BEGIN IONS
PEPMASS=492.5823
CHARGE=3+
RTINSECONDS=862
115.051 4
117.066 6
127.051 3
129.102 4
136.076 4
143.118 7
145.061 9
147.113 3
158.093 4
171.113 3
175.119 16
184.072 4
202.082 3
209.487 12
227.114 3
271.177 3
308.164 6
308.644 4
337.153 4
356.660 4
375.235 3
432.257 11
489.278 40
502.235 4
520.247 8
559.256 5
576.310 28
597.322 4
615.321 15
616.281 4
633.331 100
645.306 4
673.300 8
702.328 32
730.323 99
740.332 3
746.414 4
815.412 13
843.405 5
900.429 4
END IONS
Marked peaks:
  175.12 y1
  576.31 y6
  633.33 y7
  746.41 y8
  730.32 b6
  843.41 b7
  900.43 b8
  158.09 y1-NH3
  615.32 y7-H2O
  308.16 y7-H2O 2+
  356.66 b6-H2O 2+
  702.33 a6
  815.41 a7
  117.07 int(SG-CO)
  127.05 int(SG-H2O)
  143.12 int(LG-CO)
  145.06 int(SG)
  171.11 int(LG)
  136.08 imm(Y)
Plausible peptides:
1. DAYHRSLGVSGASR (90%)
Modifications: none | Error: -1.8 ppm | Cleavages seen: 4 of 13 | Measured neutral mass: 1474.725 Da

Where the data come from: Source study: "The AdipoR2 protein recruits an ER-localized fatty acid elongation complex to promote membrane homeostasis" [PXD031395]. The study's record names Caenorhabditis elegans and Homo sapiens. enzyme=trypsin. MS2 fragmentation method: HCD.